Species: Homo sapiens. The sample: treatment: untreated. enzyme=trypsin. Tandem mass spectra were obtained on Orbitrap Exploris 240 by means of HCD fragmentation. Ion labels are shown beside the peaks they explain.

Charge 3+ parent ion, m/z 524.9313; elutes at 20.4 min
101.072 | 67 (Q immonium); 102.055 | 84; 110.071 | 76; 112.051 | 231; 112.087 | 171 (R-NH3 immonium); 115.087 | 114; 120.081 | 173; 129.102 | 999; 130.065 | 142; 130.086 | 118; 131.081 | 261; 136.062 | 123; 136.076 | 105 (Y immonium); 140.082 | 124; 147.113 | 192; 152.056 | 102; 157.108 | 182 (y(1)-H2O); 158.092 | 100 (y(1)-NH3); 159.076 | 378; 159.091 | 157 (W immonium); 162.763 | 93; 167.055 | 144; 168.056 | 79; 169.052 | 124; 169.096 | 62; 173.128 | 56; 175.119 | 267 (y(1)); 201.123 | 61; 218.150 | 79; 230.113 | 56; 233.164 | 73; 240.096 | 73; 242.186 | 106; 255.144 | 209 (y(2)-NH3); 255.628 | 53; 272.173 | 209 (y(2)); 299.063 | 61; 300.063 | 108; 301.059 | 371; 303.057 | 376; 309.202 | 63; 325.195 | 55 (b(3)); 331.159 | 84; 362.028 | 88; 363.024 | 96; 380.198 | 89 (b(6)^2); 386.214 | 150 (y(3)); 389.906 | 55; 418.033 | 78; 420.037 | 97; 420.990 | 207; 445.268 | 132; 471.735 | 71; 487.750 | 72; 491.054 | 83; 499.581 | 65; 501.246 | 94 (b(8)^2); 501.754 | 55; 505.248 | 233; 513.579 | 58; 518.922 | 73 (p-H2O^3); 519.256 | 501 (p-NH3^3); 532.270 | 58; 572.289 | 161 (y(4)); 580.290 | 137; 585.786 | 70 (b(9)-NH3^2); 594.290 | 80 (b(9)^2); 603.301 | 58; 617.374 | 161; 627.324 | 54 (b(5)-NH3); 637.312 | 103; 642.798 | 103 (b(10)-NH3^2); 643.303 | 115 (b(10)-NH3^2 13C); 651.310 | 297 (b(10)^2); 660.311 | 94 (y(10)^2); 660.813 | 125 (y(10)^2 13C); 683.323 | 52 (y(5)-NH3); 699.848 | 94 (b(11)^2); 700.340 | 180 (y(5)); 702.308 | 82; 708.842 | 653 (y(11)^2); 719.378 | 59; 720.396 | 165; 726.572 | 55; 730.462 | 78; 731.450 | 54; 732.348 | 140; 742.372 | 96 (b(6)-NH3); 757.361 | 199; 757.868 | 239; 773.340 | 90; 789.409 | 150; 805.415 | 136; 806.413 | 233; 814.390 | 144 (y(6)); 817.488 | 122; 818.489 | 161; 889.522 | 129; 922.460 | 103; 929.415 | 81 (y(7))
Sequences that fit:
1. RPAYRDNQWNPR (confident)
Mods: none
Elemental formula: C68H101N25O19
Calculated monoisotopic mass: 1571.7706 Da
Mass error: +1.0 ppm
Intensity explained: 34%
Bonds covered: 10 of 11
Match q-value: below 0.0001
Protein: Protein PRRC2C (PRRC2C, Q9Y520)
Residues whose order the peaks leave open: Y4-R5